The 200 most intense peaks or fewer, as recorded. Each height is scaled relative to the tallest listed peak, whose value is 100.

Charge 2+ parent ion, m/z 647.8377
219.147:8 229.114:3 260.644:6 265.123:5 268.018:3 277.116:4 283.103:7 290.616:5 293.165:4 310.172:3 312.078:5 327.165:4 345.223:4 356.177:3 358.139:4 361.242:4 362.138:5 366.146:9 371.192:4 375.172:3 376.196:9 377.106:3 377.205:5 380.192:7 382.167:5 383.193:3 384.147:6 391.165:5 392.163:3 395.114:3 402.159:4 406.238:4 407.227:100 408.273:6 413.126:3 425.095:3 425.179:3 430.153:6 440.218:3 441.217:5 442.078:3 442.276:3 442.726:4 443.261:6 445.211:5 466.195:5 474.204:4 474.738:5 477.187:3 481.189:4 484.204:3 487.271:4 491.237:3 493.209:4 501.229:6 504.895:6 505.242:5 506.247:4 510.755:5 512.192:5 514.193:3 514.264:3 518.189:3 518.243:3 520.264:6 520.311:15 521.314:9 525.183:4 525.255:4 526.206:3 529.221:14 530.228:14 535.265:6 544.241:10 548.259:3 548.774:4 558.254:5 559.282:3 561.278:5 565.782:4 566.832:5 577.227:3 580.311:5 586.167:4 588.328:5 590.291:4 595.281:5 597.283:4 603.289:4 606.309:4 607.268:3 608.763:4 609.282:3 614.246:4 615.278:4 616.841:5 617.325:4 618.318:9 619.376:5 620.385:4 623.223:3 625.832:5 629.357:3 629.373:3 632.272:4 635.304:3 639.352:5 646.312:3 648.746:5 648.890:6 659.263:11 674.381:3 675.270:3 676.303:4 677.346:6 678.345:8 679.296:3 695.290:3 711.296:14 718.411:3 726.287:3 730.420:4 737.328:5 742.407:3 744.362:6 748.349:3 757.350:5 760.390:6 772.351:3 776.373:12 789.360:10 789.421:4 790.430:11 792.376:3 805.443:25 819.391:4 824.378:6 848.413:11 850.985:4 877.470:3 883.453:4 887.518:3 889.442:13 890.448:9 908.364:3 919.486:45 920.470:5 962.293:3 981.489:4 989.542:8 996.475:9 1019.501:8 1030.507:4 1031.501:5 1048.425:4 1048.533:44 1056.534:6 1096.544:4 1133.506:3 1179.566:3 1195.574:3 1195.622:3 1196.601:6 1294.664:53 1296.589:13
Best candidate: VFENGEVIPYK
Probability: 99%
PTMs: none | Molecular formula: C61H91N13O18 | Cleavages seen: 7 of 10 | Neutral mass: 1293.661 Da | Order not fixed by the main ion series: V1-F2, G5-E6, Y10-K11
Matched peaks:
| m/z | ion |
|---|---|
| 219.147 | a(2) |
| 310.172 | y(2) |
| 407.227 | y(3) |
| 430.153 | internal ENGE |
| 520.311 | y(4) |
| 521.314 | y(4) isotope |
| 530.228 | b(5)-NH3 |
| 619.376 | y(5) |
| 620.385 | y(5) isotope |
| 659.263 | b(6)-NH3 |
| 757.350 | b(7)-H2O |
| 805.443 | y(7) |
| 919.486 | y(8) |
| 1031.501 | y(9)-NH3 |
| 1048.533 | y(9) |
| 1294.664 | prec |

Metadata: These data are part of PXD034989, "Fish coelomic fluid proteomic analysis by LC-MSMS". Digestion protease: trypsin. Acquisition was done on timsTOF Pro.